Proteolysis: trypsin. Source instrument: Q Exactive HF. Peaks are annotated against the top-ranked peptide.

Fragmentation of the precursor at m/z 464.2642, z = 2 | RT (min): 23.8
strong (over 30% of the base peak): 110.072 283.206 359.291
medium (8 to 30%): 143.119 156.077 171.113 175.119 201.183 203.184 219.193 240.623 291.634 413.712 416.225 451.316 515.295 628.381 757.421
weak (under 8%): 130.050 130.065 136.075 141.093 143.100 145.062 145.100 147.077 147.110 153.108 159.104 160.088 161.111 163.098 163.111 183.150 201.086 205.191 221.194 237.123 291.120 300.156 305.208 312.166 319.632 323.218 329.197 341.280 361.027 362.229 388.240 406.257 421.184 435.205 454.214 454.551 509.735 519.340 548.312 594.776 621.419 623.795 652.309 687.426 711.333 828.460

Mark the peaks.
y1 +R: 175.119
y3 +PG: 329.197
y4 +S: 416.225
y5 +V: 515.295
y6 +L: 628.381
y7 +E: 757.421
y8 +A: 828.460
b2 +VA: 171.113
b3 +E: 300.156
y3-NH3: 312.166
a2: 143.119

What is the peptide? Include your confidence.
* VAELVSPGR, 0.99